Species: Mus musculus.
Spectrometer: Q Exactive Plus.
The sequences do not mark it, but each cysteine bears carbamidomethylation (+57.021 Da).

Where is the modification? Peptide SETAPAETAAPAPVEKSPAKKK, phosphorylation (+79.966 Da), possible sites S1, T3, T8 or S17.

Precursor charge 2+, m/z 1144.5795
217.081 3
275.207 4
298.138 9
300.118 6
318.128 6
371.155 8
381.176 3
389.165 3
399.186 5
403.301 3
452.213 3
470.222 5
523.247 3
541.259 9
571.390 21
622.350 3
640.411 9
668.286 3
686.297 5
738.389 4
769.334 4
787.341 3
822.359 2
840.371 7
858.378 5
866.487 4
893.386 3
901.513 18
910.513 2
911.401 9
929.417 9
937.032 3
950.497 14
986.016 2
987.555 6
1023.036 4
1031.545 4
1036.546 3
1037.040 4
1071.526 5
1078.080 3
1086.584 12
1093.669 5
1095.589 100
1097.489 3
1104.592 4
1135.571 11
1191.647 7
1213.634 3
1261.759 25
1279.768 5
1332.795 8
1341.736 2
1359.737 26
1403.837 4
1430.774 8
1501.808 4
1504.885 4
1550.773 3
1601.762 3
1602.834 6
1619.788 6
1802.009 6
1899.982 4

When tested against b10 at 929.417, y12 at 1359.737 and y13 at 1430.774, the placement at S17 holds and the placement at T8 does not. Putting the modification on S17 matches b10 at 929.417, y18^2+ at 950.497 and y12 at 1359.737; putting it on T3 does not. Fits S17, not S1: b10 at 929.417, y18^2+ at 950.497 and y12 at 1359.737. The site turns out to be S17: SETAPAETAAPAPVEKS(+79.97)PAKKK.

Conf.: high, 99%
Fragment assignments: {"b2": 217.081, "y2": 275.207, "int(PAE)": 298.138, "b3-H2O": 300.118, "b3": 318.128, "b4-H2O": 371.155, "b4": 389.165, "int(ETAP)": 399.186, "y3": 403.301, "int(PAETA)": 470.222, "int(PAETAA)": 541.259, "y5": 571.390, "int(PAPVEK)": 622.350, "y6-H3PO4": 640.411, "b7-H2O": 668.286, "b7": 686.297, "y6": 738.389, "b8-H2O": 769.334, "b8": 787.341, "b9-H2O": 840.371, "b9": 858.378, "y7": 866.487, "y18-H3PO4^2+": 901.513, "b10-H2O": 911.401, "b10": 929.417, "y19-H3PO4^2+": 937.032, "y18^2+": 950.497, "y19^2+": 986.016, "y20-H3PO4^2+": 987.555, "y20^2+": 1036.546, "y20^2+ 13C": 1037.040, "b21^2+": 1071.526, "y10-H3PO4": 1093.669, "parent-H3PO4^2+": 1095.589, "parent-H2O^2+": 1135.571, "y10": 1191.647, "y12-H3PO4": 1261.759, "y13-H3PO4": 1332.795, "y12-H2O": 1341.736, "y12": 1359.737, "y14-H3PO4": 1403.837, "y13": 1430.774, "y14": 1501.808, "y15-H3PO4": 1504.885, "b16": 1550.773, "b17-H3PO4": 1619.788, "y18-H3PO4": 1802.009, "y18": 1899.982}